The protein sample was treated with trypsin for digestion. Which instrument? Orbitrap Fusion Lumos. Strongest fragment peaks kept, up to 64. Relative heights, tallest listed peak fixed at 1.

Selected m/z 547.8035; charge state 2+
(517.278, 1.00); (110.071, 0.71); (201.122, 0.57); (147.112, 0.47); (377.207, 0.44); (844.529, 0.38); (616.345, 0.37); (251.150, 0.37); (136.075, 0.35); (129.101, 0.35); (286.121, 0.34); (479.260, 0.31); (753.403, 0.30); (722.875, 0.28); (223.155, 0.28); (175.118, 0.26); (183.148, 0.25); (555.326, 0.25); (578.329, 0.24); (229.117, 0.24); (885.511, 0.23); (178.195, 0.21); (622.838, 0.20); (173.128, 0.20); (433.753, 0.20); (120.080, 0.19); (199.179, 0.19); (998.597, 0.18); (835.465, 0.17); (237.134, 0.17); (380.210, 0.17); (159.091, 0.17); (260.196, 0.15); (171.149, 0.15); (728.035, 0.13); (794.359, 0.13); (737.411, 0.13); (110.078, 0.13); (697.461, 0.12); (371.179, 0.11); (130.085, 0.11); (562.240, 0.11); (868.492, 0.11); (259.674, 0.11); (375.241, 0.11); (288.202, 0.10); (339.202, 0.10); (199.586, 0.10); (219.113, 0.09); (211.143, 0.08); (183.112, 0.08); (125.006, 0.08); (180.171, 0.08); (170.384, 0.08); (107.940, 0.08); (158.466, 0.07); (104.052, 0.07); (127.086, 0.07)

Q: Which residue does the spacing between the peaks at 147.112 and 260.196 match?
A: A gap of 113.084 fits leucine or isoleucine (L/I), residue mass 113.084.

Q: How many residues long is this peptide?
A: It has 9 residues.

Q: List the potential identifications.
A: DLLHVPC[+57.0215]LK, probability 99%

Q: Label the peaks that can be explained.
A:
110.071  Imm-H
129.101  y1-H2O+
130.085  y1-NH3+
147.112  y1+
201.122  a2+
223.155  LH-CO internal
229.117  b2+
237.134  HV internal
251.150  LH internal
260.196  y2+
377.207  y6++
433.753  y7++
479.260  b4+
517.278  y4+
578.329  b5+
616.345  y5+
753.403  y6+

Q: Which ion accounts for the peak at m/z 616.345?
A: It is y5+ at m/z 616.345: the last 5 residues (VPCLK), charge 1+.